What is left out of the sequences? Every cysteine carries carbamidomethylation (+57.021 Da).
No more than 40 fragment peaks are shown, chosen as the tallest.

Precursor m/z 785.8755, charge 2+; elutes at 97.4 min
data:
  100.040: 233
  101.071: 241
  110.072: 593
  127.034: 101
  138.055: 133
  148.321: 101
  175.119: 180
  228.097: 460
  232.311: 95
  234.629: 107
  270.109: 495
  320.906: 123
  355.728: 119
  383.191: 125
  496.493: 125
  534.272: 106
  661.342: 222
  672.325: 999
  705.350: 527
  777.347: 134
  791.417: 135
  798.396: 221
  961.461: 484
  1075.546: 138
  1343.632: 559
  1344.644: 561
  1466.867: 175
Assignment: [Acetyl]-GQPGDIYHQTWAR
Assignment confidence: almost certain, 99%
Modifications: acetylation on the N-terminus
Chemical formula: C70H99N21O21
Taxon: Homo sapiens
Peak annotations: b1 100.040 | imm(Q) 101.071 | imm(H) 110.072 | y1 175.119 | b2 228.097 | int. PGD 270.109 | int. PGDI 383.191 | y5 661.342 | y11^2+ 672.325 | parent-NH3^2+ 777.347 | y6 798.396 | y7 961.461 | y11 1343.632 | y11 isotope 1344.644

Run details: The analysed material came from Homo sapiens. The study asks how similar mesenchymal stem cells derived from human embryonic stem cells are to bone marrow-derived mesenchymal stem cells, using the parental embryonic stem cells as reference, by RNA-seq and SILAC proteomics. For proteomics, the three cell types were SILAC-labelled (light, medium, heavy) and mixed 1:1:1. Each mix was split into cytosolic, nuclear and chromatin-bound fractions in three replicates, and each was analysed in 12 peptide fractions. Recorded for this sample: material: cultured cells; method: SILAC triplex (light, medium, heavy), Q Exactive HCD DDA; mixed cell types: embryonic stem cells, embryonic stem cell-derived MSC, bone marrow-derived MSC; extract: cytosolic protein fraction; fraction: 9. Proteins were cut into peptides with trypsin. Fragmentation = HCD.